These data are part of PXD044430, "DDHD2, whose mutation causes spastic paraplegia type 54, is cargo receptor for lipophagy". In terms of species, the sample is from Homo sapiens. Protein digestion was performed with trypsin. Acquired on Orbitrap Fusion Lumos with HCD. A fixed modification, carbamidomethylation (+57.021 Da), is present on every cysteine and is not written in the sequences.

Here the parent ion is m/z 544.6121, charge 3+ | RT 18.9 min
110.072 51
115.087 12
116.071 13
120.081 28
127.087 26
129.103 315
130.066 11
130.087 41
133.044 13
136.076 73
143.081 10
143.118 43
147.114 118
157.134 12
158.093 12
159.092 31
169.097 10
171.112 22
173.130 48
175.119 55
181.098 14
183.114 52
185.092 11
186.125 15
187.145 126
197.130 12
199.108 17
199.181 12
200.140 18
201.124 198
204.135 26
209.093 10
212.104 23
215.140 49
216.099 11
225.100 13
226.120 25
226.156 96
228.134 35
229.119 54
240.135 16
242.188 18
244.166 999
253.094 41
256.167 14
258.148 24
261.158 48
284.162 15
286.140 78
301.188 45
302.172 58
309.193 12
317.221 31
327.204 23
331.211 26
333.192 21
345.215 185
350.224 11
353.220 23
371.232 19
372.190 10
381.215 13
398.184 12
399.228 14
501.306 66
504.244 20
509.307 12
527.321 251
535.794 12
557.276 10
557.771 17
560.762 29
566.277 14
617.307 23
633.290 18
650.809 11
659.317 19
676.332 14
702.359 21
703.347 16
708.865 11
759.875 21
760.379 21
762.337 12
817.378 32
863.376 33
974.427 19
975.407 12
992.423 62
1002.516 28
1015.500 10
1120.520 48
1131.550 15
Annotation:
y1+: 147.114
y2+: 261.158
y4+: 504.244
y5+: 633.290
y6+: 762.337
y7+: 863.376
y8+: 992.423
y9+: 1120.520
y9++: 560.762
y10++: 617.307
y12++: 702.359
y13++: 759.875
b2+: 229.119
b3+: 286.140
b4+: 399.228
y1-H2O+: 129.103
y1-NH3+: 130.087
y3-H2O+: 372.190
y8-H2O+: 974.427
y8-NH3+: 975.407
b4-H2O+: 381.215
a2+: 201.124
a3+: 258.148
a4+: 371.232
y13++ M+1: 760.379
Top candidate: LDGLIKETEENENK (confidence 99%)
Mods: none
Monoisotopic mass: 1630.8050 Da
Matched intensity: 29%
Bond coverage: 12 of 13
Measured neutral mass: 1630.814 Da
Stretches of unproven order: N11-E12